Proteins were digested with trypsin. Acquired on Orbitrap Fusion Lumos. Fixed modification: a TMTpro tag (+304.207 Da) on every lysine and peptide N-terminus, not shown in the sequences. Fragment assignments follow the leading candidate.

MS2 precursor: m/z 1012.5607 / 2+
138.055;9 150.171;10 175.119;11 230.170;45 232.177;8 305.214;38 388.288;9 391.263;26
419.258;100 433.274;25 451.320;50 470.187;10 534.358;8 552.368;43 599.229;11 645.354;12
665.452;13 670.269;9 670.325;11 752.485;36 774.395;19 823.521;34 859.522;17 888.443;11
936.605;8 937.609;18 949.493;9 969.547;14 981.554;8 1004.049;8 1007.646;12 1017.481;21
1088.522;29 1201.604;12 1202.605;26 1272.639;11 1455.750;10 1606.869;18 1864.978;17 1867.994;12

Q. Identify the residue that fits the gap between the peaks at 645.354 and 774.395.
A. gap=129.041; residue=glutamate (E); residue mass=129.043

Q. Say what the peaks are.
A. intact tag 305.214; a1 391.263; b1 419.258; y1 451.320; internal PEEN 470.187; y2-H2O 534.358; y2 552.368; internal PEENE 599.229; b3 645.354; y3 665.452; internal PEENEA 670.269; y4 752.485; b4 774.395; y5 823.521; b5 888.443; y6 936.605; parent-NH3^2 1004.049; y7 1007.646; b6 1017.481; b7 1088.522; b8 1201.604; b9 1272.639

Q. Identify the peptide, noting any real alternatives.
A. NPEENEAIASITK
Probability correct: 99%

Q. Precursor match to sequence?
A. The calculated m/z equals 1012.5614; accordingly, the error equals -0.7 ppm.

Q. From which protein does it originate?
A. Pulmonary surfactant-associated protein A (Sftpa1, P35242), residues 167 to 179.